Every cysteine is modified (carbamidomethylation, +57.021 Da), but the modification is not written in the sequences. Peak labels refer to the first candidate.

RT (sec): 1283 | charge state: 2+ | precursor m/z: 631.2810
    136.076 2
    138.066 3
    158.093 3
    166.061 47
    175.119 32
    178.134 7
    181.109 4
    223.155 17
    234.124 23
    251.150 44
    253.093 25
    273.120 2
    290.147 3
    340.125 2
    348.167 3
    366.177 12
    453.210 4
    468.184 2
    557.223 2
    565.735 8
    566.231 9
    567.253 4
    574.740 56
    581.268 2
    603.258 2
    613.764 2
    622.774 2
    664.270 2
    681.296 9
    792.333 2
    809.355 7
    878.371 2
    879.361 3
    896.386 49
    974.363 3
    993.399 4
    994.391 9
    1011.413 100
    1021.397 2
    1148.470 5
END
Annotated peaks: 175.12 = y1, 290.15 = y2, 567.25 = y4, 681.30 = y5, 896.39 = y7, 1011.41 = y8, 1148.47 = y9, 574.74 = y9(2+), 251.15 = b2, 366.18 = b3, 453.21 = b4, 581.27 = b5, 809.36 = b7, 158.09 = y1-17, 273.12 = y2-17, 664.27 = y5-17, 878.37 = y7-18, 879.36 = y7-17, 993.40 = y8-18, 994.39 = y8-17, 565.74 = y9-18(2+), 566.23 = y9-17(2+), 348.17 = b3-18, 792.33 = b7-17, 223.16 = a2, 622.77 = precursor-17(2+), 253.09 = int. HD, 340.13 = int. HDS, 468.18 = int. HDSQ, 136.08 = immonium Y
Ranking:
- IHDSQNNYDR 0.99
PTMs: none
Calculated mass: 1260.5483 Da
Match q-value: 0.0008
Measured neutral mass: 1260.547 Da
Specificity: one end was not made by the enzyme

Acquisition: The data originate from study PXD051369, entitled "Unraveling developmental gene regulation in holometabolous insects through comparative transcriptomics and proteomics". The biological material was derived from Bombyx mori. Sample details: material: whole animal; time: egg, freshly laid (white); stage: egg. Digestion protease: trypsin. Recorded with HCD fragmentation (instrument: Orbitrap Exploris 480).